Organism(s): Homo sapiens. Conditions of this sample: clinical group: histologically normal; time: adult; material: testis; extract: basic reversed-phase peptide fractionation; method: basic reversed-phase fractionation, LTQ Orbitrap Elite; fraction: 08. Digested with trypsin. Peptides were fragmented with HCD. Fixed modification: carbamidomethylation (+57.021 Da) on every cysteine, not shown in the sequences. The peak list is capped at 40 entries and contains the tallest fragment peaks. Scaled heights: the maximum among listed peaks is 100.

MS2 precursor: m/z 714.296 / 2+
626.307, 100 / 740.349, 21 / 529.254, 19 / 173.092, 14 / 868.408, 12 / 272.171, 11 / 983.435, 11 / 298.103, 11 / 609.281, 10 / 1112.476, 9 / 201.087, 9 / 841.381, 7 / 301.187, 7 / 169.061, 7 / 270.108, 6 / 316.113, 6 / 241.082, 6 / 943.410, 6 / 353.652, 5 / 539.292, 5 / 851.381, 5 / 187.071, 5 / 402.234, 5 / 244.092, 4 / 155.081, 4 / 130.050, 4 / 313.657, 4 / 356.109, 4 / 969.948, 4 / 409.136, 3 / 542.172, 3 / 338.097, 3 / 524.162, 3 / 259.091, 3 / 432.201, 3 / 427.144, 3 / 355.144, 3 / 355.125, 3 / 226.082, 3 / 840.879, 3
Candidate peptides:
  EGEEDQNPPCPR | secure, 99%
Modifications: only the fixed ones
Elemental formula: C56H86N18O24S
Monoisotopic mass: 1426.5783 Da
Share of listed intensity explained: 71%
Cleavages seen: 9 of 11
Order taken from the database: E1-G2, P11-R12
Peak assignments: y5 (626.307), y6 (740.349), y4 (529.254), y7 (868.408), y2 (272.171), y8 (983.435), b3-H2O (298.103), y5-NH3 (609.281), y9 (1112.476), b2-H2O (169.061), b3 (316.113), internal EE-H2O (241.082), y7-NH3 (851.381), b2 (187.071), internal DQ (244.092), b5-H2O (542.172), internal EE (259.091), y3 (432.201), b4-H2O (427.144), internal PPC (355.144)